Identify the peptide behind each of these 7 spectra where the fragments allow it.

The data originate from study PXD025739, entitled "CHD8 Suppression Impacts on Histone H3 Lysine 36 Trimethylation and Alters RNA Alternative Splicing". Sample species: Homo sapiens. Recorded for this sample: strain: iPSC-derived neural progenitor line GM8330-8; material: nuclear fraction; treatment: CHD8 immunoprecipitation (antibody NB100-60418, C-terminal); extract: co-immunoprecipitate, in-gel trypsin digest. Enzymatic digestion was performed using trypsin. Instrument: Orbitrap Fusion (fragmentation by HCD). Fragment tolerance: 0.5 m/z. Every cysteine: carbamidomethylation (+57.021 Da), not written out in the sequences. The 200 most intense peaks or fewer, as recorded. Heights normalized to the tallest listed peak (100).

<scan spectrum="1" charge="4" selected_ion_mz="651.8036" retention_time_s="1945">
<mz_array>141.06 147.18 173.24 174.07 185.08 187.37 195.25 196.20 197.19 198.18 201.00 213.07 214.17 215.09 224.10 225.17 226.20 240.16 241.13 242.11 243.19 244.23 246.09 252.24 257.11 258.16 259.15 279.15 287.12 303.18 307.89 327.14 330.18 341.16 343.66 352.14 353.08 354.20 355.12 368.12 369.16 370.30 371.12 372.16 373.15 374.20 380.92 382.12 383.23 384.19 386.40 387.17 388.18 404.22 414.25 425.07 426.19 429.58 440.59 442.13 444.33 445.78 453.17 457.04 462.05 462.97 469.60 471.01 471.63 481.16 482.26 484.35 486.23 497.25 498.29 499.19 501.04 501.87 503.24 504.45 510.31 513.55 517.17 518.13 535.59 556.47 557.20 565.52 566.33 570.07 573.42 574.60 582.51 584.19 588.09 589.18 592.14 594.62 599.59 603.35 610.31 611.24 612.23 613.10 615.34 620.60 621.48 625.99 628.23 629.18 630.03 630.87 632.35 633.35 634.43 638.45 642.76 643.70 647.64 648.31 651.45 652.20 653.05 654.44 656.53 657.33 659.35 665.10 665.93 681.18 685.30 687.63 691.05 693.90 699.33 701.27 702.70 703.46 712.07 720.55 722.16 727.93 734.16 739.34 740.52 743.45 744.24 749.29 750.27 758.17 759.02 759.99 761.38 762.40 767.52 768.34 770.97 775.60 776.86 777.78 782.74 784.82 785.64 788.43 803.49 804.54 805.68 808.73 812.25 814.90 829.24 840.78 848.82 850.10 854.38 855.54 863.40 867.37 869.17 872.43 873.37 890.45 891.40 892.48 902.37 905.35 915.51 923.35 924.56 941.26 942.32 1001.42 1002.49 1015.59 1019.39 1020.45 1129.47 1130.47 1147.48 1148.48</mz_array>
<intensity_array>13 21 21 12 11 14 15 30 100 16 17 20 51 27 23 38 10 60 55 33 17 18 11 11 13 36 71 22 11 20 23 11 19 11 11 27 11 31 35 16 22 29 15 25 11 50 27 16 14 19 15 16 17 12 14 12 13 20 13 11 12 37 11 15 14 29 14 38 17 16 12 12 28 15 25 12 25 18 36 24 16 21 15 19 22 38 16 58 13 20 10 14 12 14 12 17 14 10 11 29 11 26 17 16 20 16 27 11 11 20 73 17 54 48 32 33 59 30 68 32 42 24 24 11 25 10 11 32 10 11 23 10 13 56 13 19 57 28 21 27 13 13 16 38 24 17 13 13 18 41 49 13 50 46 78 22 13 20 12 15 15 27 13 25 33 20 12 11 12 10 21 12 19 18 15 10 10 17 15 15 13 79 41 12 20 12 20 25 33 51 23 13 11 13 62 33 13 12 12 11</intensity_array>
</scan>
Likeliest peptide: QLEEEKNSLQ[Deamidated]EQQEEEEEARK, probability 0.65; alternatively QLEEEKNSLQEQ[Deamidated]QEEEEEARK, probability 0.10; alternatively QLEEEKNSLQEQQ[Deamidated]EEEEEARK, probability 0.10; alternatively QLEEEKN[Deamidated]SLQEQQEEEEEARK, probability 0.05
The peaks do not settle the modification site.
Marked peaks (first sequence):
y7	890.45
y12++	767.52
prec-H2O++++	647.64
y8	1019.39
y11++ or y17+++	702.70
y5	632.35
a2	214.17
y6	761.38
y3	374.20
y7 isotope	891.40
y4	503.24
y15++	924.56
y10++	638.45
y8 isotope	1020.45
b2-H2O	224.10
y1	147.18
y2	303.18
y14++	867.37
y9	1147.48
y9 isotope	1148.48

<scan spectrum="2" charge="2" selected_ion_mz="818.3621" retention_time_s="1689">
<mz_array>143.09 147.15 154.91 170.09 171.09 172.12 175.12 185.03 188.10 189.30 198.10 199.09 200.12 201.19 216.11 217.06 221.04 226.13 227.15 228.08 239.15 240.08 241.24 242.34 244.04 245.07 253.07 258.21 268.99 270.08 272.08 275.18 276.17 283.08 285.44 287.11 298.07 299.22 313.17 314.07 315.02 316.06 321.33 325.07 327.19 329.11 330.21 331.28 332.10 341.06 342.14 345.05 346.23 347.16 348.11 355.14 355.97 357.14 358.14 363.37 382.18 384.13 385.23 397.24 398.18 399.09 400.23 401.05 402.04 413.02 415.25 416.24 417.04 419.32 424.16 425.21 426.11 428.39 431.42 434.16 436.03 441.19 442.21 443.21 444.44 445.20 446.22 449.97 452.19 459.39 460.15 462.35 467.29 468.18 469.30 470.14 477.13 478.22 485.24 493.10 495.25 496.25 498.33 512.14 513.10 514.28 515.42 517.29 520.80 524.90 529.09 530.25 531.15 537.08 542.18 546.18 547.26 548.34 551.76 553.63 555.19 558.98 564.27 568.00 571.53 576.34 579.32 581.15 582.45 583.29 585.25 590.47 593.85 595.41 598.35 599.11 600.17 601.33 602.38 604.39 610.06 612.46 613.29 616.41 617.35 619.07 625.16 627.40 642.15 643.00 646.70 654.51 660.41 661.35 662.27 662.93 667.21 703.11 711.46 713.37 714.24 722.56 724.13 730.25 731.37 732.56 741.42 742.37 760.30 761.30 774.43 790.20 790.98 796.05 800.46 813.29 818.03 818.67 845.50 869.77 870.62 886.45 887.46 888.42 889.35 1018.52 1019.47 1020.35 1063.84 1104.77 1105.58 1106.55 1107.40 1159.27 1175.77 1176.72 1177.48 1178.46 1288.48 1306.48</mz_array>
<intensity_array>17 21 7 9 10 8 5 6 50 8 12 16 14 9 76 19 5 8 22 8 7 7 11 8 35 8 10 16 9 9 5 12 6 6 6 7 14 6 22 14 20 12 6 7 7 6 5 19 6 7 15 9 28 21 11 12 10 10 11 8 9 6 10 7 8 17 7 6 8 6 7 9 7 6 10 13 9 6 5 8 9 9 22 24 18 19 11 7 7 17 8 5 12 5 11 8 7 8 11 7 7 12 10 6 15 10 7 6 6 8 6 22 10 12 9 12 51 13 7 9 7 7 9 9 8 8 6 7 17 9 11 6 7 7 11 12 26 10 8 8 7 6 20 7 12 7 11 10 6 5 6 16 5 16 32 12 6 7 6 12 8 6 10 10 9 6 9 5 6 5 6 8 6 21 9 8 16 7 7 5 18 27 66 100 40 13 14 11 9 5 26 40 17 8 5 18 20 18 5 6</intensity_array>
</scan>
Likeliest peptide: NTDQASMPEN[Deamidated]TVAQ[Deamidated]K, probability 0.90
Marked peaks:
y8	888.42
b2	216.11
y5	547.26
a2	188.10
y8 isotope	889.35
y10	1106.55
y6	662.27
b6-NH3	600.17
b3-H2O	313.17
b4-NH3	442.21
b5	530.25
y1	147.15
y3	347.16
y11	1177.48
y11 isotope	1178.46
y10 isotope	1107.40
b2-NH3	199.09
b5-NH3	513.10
y9	1019.47
y5 isotope	548.34
b2-H2O	198.10
b6	617.35
y4	446.22
y9 isotope	1020.35
b5 isotope	531.15
b6-NH3 isotope	601.33
b7-H2O	730.25
b4-H2O	441.19
y2	276.17
b5-H2O	512.14

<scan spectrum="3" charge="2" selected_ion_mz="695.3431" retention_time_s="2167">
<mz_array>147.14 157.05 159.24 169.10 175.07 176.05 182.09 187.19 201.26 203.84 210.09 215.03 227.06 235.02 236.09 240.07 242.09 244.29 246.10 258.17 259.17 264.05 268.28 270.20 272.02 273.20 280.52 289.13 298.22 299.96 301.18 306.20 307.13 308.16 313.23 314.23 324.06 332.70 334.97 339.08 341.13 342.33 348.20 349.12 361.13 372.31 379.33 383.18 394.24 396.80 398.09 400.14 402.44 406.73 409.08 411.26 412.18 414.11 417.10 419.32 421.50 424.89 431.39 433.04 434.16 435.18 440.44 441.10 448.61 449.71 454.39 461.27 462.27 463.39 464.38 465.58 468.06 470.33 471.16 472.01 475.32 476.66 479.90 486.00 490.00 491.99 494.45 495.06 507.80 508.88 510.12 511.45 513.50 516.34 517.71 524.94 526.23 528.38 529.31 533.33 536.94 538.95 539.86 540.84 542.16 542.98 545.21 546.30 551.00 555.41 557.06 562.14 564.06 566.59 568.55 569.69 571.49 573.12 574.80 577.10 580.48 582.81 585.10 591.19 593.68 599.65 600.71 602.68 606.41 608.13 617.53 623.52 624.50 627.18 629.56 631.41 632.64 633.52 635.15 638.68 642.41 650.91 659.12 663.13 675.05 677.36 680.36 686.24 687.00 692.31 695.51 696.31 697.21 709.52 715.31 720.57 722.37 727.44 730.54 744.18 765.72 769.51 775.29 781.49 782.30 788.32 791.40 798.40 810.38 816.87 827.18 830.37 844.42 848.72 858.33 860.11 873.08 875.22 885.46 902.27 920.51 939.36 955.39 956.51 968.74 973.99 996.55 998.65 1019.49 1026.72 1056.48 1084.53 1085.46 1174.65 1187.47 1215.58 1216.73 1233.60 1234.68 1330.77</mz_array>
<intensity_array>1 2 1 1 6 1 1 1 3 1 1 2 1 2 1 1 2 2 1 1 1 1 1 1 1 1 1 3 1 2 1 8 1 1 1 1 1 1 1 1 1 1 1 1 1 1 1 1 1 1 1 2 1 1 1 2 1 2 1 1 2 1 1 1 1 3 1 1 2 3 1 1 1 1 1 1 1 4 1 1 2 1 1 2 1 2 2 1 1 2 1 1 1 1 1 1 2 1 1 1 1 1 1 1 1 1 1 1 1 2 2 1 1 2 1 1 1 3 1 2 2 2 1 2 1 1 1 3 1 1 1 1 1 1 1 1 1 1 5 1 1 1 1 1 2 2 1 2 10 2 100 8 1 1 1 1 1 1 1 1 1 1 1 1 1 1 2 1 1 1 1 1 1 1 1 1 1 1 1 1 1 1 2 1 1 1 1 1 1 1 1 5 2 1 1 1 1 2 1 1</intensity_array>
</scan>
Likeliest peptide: RALEQ[Deamidated]QVEEMR, probability 0.95
Marked peaks:
y2	306.20
y1	175.07
b9	1084.53
b4	470.33
y2-NH3	289.13
y3	435.18
b8	955.39
y10	1233.60
b9 isotope	1085.46
y6	791.40
b10	1215.58
b8 isotope	956.51
b2-H2O	210.09
b6	727.44
b10 isotope	1216.73
b3	341.13
y10 isotope	1234.68
b4 isotope	471.16
a3	313.23
y7	920.51

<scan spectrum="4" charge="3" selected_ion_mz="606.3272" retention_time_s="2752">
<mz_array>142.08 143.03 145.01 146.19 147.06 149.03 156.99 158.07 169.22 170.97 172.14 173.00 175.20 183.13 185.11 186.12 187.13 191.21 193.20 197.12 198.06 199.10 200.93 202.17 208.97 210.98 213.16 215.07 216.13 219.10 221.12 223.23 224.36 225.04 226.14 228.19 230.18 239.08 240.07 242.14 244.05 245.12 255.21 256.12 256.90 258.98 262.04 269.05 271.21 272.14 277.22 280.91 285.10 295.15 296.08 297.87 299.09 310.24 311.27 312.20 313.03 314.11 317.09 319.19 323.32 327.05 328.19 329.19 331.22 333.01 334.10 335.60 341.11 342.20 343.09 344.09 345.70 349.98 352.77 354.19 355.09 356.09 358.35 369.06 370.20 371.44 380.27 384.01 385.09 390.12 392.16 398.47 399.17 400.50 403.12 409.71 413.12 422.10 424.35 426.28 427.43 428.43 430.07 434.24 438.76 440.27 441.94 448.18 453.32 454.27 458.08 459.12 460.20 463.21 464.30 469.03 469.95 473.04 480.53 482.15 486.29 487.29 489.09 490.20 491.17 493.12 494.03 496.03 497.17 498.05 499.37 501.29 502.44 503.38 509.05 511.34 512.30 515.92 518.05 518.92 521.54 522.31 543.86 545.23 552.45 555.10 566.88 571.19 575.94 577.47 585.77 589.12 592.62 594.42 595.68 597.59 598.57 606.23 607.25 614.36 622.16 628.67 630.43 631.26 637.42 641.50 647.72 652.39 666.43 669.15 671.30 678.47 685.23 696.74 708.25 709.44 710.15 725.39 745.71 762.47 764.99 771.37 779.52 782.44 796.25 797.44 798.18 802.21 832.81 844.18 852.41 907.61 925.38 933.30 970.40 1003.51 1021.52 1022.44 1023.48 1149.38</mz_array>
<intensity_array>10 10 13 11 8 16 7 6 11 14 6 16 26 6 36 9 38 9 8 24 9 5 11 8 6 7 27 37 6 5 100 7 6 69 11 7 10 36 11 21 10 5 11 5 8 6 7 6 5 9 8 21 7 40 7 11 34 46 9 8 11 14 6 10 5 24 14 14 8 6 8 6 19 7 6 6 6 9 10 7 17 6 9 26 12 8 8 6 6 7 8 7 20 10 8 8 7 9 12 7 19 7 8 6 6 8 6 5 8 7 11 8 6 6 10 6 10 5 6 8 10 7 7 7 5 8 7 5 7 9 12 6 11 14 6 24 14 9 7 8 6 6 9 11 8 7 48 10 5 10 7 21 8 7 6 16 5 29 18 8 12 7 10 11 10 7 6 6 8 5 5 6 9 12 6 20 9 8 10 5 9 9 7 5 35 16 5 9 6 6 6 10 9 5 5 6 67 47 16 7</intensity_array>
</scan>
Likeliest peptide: ITLVLQQPQSGGPQ[Deamidated]GHR, probability 0.95
Marked peaks:
b9 or y10	1021.52
b3-H2O	310.24
a2	187.13
b2	215.07
y3++	185.11
y8	796.25
y3	369.06
y1	175.20
y10++ or b9++	511.34
y7	709.44
y8 isotope	797.44
y4	498.05
y11	1149.38

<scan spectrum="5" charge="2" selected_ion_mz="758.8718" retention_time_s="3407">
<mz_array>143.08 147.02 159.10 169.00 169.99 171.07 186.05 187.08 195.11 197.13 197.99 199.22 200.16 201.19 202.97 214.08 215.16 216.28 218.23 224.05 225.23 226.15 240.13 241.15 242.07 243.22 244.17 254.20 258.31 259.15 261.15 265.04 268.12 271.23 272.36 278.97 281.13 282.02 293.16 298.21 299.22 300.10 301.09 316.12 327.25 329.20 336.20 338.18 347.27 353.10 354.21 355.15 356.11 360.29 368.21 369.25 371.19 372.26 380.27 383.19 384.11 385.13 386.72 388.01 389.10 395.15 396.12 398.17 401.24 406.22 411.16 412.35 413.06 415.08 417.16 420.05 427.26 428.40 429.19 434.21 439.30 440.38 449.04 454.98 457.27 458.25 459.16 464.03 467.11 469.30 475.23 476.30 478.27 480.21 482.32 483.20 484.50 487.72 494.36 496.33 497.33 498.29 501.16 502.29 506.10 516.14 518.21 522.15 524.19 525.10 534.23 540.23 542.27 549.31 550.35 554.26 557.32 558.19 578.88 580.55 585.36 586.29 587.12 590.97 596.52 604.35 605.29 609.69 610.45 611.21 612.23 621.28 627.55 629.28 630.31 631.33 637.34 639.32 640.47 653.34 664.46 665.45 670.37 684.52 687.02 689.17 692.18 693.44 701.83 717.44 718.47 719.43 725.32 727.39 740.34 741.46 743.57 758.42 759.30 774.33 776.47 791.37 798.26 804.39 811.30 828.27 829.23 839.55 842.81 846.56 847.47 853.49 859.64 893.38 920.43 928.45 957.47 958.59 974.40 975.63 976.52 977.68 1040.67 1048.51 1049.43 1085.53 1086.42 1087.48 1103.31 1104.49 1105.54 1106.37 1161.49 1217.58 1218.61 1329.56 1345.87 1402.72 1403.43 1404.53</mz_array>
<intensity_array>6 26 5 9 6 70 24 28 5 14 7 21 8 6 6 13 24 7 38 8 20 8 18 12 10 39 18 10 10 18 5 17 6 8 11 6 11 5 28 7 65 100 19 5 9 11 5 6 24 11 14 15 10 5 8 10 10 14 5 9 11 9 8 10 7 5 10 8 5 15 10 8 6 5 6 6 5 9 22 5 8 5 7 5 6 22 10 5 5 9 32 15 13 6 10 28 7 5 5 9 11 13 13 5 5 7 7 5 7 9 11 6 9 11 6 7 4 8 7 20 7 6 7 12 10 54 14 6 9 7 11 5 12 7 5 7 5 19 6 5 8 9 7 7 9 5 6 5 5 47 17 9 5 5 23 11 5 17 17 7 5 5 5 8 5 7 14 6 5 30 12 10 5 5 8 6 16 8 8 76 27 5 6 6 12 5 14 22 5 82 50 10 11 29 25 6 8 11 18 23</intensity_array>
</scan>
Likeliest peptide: IGQ[Deamidated]LEEQLEQ[Deamidated]EAK, probability 0.75; alternatively IGQ[Deamidated]LEEQ[Deamidated]LEQEAK, probability 0.20
The peaks do not settle the modification site.
Marked peaks (first sequence):
b3	300.10
y9	1104.49
y8	975.63
b2	171.07
y9 isotope	1105.54
y2	218.23
y7	846.56
y10	1217.58
y8 isotope	976.52
y1	147.02
y10 isotope	1218.61
y3	347.27
y4-H2O	458.25
y7 isotope	847.47
y3-H2O	329.20
b4-NH3	396.12
b5-NH3	525.10
b5	542.27
b5-H2O	524.19
y11-NH3	1329.56
a2	143.08
b4-H2O	395.15
b6-H2O	653.34

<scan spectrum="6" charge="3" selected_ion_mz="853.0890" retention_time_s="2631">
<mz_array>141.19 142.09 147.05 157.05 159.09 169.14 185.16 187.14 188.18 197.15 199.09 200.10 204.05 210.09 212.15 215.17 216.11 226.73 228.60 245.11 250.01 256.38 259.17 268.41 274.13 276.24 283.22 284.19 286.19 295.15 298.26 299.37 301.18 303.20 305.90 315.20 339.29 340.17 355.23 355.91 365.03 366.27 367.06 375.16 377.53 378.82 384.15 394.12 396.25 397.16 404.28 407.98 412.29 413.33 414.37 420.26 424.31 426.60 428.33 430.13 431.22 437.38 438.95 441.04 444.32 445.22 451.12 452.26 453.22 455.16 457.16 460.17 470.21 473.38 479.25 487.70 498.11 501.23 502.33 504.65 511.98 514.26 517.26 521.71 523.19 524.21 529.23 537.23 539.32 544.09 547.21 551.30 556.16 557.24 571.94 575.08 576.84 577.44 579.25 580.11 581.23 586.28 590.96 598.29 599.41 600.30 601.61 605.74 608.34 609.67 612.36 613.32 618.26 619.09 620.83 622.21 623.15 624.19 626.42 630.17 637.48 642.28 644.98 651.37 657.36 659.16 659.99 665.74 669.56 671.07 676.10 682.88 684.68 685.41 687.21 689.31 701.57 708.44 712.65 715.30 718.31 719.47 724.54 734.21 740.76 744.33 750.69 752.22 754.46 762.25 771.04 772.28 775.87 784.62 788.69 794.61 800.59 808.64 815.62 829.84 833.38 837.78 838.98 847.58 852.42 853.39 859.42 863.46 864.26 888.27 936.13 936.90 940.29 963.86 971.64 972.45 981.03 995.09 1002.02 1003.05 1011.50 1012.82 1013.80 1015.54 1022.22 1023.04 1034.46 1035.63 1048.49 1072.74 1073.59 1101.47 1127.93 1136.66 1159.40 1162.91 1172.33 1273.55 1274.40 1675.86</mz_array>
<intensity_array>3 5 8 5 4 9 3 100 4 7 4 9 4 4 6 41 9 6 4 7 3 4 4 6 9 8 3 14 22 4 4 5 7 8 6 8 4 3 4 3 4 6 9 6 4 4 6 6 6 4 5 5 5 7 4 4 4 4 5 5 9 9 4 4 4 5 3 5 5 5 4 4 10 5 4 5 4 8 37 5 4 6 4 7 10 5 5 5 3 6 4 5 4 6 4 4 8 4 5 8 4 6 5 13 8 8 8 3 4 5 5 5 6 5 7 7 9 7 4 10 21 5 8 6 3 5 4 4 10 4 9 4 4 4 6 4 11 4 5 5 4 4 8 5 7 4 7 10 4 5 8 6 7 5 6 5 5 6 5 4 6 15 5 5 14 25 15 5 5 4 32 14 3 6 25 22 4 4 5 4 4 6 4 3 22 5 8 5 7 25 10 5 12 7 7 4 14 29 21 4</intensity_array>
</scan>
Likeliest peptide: TIAQTTAPVSWKPQDSSEQPQ[Deamidated]EK, probability 0.90; alternatively TIAQTTAPVSWKPQDSSEQ[Deamidated]PQEK, probability 0.05
The peaks do not settle the modification site.
Marked peaks (first sequence):
a2	187.14
b2	215.17
y4	502.33
y16++	936.13
y11	1273.55
y19++	1072.74
y17++	971.64
b3	286.19
y18++	1022.22
y11++	637.48
y11 isotope	1274.40
y14++	837.78
y21++	1172.33
b6-H2O	598.29
y12++	701.57
y5	630.17
y1	147.05
y2	276.24
y9	1048.49
b2-H2O	197.15
b4-H2O	396.25
W immonium	159.09

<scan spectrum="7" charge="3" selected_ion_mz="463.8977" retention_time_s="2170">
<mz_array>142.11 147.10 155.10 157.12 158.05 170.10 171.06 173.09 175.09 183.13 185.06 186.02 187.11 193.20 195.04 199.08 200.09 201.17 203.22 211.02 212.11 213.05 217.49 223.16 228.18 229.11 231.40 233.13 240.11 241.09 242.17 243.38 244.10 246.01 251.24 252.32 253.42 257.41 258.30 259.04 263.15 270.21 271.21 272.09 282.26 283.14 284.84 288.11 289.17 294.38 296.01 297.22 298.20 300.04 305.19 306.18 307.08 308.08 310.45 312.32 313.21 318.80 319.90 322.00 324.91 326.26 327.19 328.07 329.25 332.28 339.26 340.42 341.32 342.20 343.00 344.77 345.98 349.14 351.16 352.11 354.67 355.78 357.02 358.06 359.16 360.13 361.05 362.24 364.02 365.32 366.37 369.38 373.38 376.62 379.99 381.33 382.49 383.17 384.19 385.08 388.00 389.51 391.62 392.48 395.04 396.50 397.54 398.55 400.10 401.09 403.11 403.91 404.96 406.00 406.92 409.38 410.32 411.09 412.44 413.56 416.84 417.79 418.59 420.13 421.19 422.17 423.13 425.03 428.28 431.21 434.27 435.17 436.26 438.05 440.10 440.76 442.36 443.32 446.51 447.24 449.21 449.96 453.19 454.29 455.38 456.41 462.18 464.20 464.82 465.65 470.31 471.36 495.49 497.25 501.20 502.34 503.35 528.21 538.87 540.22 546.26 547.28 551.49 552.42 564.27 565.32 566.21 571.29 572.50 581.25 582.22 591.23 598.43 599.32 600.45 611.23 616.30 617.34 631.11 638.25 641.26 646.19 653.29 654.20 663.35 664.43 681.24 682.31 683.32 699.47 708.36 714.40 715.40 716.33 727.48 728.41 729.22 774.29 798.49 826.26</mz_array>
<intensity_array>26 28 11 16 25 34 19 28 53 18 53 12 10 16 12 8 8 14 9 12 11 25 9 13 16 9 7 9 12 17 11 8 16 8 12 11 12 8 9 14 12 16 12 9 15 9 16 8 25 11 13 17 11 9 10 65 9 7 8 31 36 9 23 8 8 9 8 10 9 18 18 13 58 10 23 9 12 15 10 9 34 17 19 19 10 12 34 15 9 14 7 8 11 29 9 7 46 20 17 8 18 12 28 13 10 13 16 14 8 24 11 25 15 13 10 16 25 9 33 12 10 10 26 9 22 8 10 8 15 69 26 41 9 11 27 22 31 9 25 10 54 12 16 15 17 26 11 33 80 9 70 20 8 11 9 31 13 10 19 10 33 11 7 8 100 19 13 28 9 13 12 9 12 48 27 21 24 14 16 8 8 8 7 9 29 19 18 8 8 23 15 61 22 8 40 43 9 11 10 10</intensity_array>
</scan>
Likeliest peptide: RALEQ[Deamidated]QVEEMR, probability 0.90; alternatively RALEQQ[Deamidated]VEEMR, probability 0.05
The peaks do not settle the modification site.
Marked peaks (first sequence):
y4	564.27
b4	470.31
y2	306.18
b3	341.32
y1	175.09
b5	599.32
y3	435.17
b6	727.48
a3	313.21
y5	663.35
b4 isotope	471.36
y4 isotope	565.32
b2	228.18
y3 isotope	436.26
y2-H2O	288.11